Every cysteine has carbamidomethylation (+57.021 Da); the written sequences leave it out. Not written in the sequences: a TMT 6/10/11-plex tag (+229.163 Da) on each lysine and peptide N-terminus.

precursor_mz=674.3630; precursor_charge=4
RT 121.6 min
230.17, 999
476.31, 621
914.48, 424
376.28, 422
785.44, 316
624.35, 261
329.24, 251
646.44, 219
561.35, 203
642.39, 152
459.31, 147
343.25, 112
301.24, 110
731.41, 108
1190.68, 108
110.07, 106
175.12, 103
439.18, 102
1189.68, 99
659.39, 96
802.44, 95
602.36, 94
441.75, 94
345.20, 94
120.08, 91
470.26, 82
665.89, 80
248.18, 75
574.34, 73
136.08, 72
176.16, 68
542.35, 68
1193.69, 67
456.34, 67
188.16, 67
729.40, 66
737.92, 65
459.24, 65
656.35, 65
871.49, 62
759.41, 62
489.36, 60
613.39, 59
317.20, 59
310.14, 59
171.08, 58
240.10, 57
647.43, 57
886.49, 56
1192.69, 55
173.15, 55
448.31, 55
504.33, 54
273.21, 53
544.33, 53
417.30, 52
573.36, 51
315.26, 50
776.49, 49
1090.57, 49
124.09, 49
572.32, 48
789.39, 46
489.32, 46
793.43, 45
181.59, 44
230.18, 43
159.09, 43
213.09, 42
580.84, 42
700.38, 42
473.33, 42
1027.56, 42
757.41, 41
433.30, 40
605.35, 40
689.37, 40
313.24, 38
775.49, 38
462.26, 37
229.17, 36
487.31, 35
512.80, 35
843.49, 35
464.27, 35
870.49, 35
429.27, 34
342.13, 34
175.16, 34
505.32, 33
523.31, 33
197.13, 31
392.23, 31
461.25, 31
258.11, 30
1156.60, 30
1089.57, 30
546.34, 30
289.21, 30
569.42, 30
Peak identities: cleaved tag 230.17 | b2+ 476.31 | b6+ 914.48 | y1+ 376.28 | b5+ 785.44 | y7-CH4SO++ 624.35 | b1+ 329.24 | y2-CH4SO+ 459.31 | a1+ 301.24 | internal-PPDE 439.18 | immonium F 120.08 | internal-IEQV 470.26 | y3-CH4SO+ 574.34 | y7++ 656.35 | internal-PPD 310.14 | a6+ 886.49 | a2+ 448.31 | b3+ 573.36 | b7+ 1027.56 | y4-CH4SO+ 689.37 | internal-PDE 342.13 | y2+ 523.31 | b8+ 1156.60
Leading candidate: VFPPDEIEQVSNKDDM(ox)K
Estimated probability: 99%
Mods: oxidation on M16
Molecular formula: C110[13C]12H195N24[15N]3O38S
Theoretical neutral mass: 2693.4191 Da
Precursor mass error: +1.4 ppm
Explained intensity: 48%
Backbone bonds with an ion: 10 of 16
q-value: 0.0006
Protein match: Mitochondrial carrier homolog 1 (MTCH1, A0A4X1STC2)
Taxon: Sus scrofa
Neutral mass: 2693.423 Da
Order not fixed by the main ion series: P4-D5, Q9-V10, S11-D15

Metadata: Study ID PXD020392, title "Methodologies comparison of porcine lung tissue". The specimen is from Sus scrofa domesticus. Sample conditions: material: lung tissue; tmt mix: control and hydrogen sulfide inhalation lung samples; fraction: fraction 4. Protease used: trypsin. Recorded with HCD fragmentation (instrument: Orbitrap Fusion Lumos).